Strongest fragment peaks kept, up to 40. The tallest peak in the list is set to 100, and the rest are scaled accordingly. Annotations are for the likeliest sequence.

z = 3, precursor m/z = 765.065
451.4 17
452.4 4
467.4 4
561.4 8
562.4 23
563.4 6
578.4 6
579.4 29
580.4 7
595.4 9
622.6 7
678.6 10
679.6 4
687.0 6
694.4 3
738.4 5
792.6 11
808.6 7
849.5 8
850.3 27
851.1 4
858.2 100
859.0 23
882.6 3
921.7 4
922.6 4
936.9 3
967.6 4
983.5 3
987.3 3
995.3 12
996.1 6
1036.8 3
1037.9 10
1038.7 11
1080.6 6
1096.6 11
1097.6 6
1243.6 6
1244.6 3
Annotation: 451.4 (y1 +K[iTRAQ8plex]) | 579.4 (y2 +Q) | 678.6 (y3 +V) | 792.6 (y4 +N) | 967.6 (b6) | 1080.6 (b7 +L) | 1243.6 (b8 +M[Dioxidation]) | 687.0 (b9++ +E) | 808.6 (b11++ +EN) | 858.2 (b12++ +V) | 561.4 (y2-H2O) | 562.4 (y2-NH3) | 563.4 (y2-NH3 M+1) | 580.4 (y2 M+1) | 679.6 (y3 M+1) | 1244.6 (b8 M+1)
Candidates, best first:
1. [iTRAQ8plex]-FGIEDTLM[Dioxidation]EENVQK[iTRAQ8plex], probability 90%
PTMs: an iTRAQ 8-plex tag on the N-terminus, dioxidation on M8 and an iTRAQ 8-plex tag on K14
Elemental formula: C85[13C]14H161N23[15N]2O34S
Matched intensity: 58%
Bonds covered: 8 of 13
Source protein: Secretagogin (Scgn, Q6R556)
Protein positions: 48-61
Neutral mass: 2292.173 Da
Order not shown by the fragments: F1-T6

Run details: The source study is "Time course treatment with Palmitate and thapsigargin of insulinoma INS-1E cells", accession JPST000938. Sample organism: Rattus rattus. Rat INS-1E insulinoma cells were treated with palmitate or thapsigargin over a time course (0, 4, 16, 24 h) in biological duplicate, each set labelled with iTRAQ 8-plex. The study maps the beta-cell proteome response to lipotoxicity and ER stress. Sample conditions: material: INS-1E insulinoma cells; strain: INS-1E. The protein sample was treated with trypsin for digestion. Fragment spectra were generated by CID and measured on LTQ Orbitrap Velos. Fragment m/z values are accurate only to about 0.5.